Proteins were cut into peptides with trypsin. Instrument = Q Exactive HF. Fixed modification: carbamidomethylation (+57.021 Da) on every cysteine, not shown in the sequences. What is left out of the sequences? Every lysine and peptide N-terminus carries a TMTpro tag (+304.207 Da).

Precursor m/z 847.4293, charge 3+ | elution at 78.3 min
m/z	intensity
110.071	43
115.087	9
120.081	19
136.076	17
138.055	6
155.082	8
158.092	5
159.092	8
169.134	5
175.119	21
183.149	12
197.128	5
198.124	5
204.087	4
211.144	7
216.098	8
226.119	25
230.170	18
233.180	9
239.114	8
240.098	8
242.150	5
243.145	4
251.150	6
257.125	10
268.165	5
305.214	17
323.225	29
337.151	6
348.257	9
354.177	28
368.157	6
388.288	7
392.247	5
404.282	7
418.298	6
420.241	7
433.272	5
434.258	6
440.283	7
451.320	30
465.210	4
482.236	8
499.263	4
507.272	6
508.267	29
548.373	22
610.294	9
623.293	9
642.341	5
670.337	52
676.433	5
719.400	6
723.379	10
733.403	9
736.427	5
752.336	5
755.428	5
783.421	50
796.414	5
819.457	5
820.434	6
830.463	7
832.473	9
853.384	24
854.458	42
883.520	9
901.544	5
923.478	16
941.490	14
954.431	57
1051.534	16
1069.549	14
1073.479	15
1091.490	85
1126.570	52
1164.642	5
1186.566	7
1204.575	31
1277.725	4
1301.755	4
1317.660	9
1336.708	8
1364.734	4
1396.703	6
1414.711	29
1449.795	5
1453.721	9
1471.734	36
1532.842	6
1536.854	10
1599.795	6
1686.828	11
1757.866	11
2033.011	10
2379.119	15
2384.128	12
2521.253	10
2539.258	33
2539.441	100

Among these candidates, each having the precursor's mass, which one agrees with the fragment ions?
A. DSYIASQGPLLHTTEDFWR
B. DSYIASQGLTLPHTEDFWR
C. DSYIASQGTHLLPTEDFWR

The answer is A.

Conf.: 0.99
Interpreted peaks:
m/z 1091.490: y8
m/z 954.431: y7
m/z 1126.570: b8
m/z 670.337: b3
m/z 783.421: b4
m/z 110.071: Imm-H
m/z 854.458: b5
m/z 1471.734: y12
m/z 1204.575: y9
m/z 508.267: y3
m/z 1414.711: y11
m/z 853.384: y6
m/z 175.119: y1
m/z 120.081: Imm-F
m/z 136.076: Imm-Y
m/z 305.214: tag ion
m/z 923.478: b6-H2O
m/z 1051.534: b7-H2O
m/z 1073.479: y8-H2O
m/z 941.490: b6
m/z 1069.549: b7
m/z 183.149: PL-CO internal
m/z 1686.828: y14
m/z 1757.866: y15
m/z 2033.011: b16
m/z 623.293: y4
m/z 1453.721: y12-H2O
m/z 1317.660: y10
m/z 155.082: GP internal
m/z 159.092: Imm-W
m/z 239.114: HT internal
m/z 216.098: SQ internal
m/z 1336.708: b10
m/z 420.241: b1
m/z 211.144: PL internal
m/z 1186.566: y9-H2O
m/z 1396.703: y11-H2O
m/z 251.150: LH internal
m/z 507.272: b2
m/z 1599.795: y13
m/z 368.157: y5-NH3 2+
m/z 268.165: GPL internal
m/z 752.336: y5
m/z 392.247: a1
m/z 755.428: a4
m/z 1449.795: b11
m/z 158.092: y1-NH3
m/z 642.341: a3